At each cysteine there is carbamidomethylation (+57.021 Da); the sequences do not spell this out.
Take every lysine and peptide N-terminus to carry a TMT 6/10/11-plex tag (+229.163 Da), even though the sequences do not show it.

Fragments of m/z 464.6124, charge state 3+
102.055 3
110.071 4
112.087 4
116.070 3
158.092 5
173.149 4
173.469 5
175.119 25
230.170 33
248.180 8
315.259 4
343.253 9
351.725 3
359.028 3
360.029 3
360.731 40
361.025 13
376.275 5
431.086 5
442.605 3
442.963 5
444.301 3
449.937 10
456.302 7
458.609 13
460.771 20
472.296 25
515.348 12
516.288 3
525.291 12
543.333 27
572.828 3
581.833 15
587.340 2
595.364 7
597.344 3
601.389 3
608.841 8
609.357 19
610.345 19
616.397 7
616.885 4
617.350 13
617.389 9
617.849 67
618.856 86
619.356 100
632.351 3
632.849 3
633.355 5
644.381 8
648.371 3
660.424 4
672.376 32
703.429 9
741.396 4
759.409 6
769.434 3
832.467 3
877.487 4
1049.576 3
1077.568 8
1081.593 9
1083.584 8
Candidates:
1. LEAESTKR 0.99
Modified residues: only the fixed ones | Calculated mass: 1390.8186 Da | Matched intensity: 40% | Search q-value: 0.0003 | Protein match: Putative heat shock protein (CTHT_0008010, G0RZX9) | Taxon: Chaetomium thermophilum | Neutral mass: 1390.815 Da | Stretches of unproven order: T6-K7
Matched peaks: 102.055 (Imm-E); 112.087 (Imm-R-NH3); 158.092 (y1-NH3); 175.119 (y1); 230.170 (intact tag); 315.259 (a1); 343.253 (b1); 351.725 (y4-H2O++); 360.731 (y4++); 444.301 (a2); 458.609 (prec-H2O+++); 460.771 (y6++); 472.296 (b2); 516.288 (y7-H2O++); 525.291 (y7++); 543.333 (b3); 609.357 (b7++); 616.397 (y3-NH3); 644.381 (a4); 672.376 (b4); 703.429 (y4-NH3); 741.396 (b5-H2O); 759.409 (b5); 832.467 (y5-NH3); 1049.576 (y7)

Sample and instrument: Organism(s): Thermochaetoides thermophila. Recorded for this sample: strain: CGMCC 3.17990; material: mycelium; medium: CCM medium; time: 3 days growth; temperature: 30, 50 and 55 °C mixed in one TMT set; fraction: 17. Digestion of the proteins employed trypsin. The spectra come from Q Exactive Plus, and fragmentation was by HCD.